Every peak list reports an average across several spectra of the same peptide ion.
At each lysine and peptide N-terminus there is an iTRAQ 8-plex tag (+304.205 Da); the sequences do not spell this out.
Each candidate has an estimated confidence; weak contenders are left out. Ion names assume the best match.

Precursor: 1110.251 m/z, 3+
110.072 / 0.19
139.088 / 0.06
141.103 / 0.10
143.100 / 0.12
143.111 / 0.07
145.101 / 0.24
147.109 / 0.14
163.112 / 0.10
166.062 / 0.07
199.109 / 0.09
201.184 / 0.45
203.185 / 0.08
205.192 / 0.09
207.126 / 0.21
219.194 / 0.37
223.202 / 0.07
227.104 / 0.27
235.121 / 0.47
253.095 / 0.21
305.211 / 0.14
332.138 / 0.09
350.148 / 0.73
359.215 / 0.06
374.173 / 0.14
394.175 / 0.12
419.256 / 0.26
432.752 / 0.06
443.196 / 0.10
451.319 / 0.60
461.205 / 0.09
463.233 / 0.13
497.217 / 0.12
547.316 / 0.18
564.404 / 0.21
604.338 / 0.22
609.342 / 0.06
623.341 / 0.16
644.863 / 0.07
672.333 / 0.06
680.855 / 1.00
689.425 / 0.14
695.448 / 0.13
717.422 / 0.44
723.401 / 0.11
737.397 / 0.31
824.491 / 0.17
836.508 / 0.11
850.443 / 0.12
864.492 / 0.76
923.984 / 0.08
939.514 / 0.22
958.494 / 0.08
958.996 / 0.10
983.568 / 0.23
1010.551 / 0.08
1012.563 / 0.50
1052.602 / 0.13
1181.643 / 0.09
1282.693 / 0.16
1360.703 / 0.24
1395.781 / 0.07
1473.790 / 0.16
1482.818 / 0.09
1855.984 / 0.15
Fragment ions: 451.319 y1, 564.404 y2, 695.448 y3, 824.491 y4, 939.514 y5, 1052.602 y6, 1181.643 y7, 1282.693 y8, 1395.781 y9, 1482.818 y10, 1855.984 y13, 419.256 b1, 547.316 b2, 604.338 b3, 717.422 b4, 864.492 b5, 623.341 b8 2+, 1360.703 b9, 680.855 b9 2+, 1473.790 b10, 737.397 b10 2+, 850.443 b12 2+, 923.984 b13 2+, 672.333 b9-NH3 2+, 958.494 b14-H2O 2+, 689.425 a4, 836.508 a5, 199.109 int PE-CO, 207.126 int PH-CO, 227.104 int PE, 235.121 int PH, 253.095 int HD, 350.148 int PHD, 374.173 int PEF, 461.205 int PEFS, 463.233 int PHDL, 497.217 int FPHD, 110.072 imm(H), 305.211 cleaved tag, 958.996 b14-H2O 2+ isotope
Likeliest peptide: NQGLFFPHDLPEFSLTEIDEMLK
Estimated confidence: 0.99
Formula: C139[13C]14H234N34[15N]2O44S | Calculated monoisotopic mass: 3327.7311 Da | Explained intensity: 73% | Source protein: Threonine synthase (thrC, P00934) | Protein positions: 26-48 | Taxon: Escherichia coli

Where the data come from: The sample originates from Escherichia coli. The technique used to fragment the peptides was HCD.